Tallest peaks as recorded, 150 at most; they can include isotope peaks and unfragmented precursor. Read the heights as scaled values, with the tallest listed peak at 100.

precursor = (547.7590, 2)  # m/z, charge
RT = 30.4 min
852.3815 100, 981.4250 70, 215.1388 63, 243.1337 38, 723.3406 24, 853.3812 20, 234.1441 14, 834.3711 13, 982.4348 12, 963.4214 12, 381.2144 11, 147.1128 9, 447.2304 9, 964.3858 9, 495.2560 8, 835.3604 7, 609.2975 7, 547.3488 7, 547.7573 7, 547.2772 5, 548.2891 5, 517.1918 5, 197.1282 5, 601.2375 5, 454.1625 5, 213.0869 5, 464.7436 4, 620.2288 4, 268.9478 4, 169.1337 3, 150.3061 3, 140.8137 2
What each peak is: 147.1128 = y(1) | 215.1388 = a(2) | 234.1441 = y(2) | 243.1337 = b(2) | 381.2144 = y(3) | 495.2560 = y(4) | 547.7573 = p++ | 609.2975 = y(5) | 723.3406 = y(6) | 834.3711 = y(7)-H2O | 835.3604 = y(7)-NH3 | 852.3815 = y(7) | 853.3812 = y(7) M+1 | 963.4214 = y(8)-H2O | 981.4250 = y(8) | 982.4348 = y(8) M+1
Call: IEENNNFSK
Conf.: about even, 50%
Also possible: LEENNNFSK (about even, 50%)
Mass alone cannot separate the I and L versions.

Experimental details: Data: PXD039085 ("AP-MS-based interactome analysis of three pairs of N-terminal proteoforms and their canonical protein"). The sample derives from Homo sapiens. Experimental condition: strain: HEK293T; material: cells (anti-FLAG pull-down from lysate); treatment: bait PAIP1-FLAG canonical (full-length). Proteolytic enzyme: trypsin. Acquired on Q Exactive HF with HCD.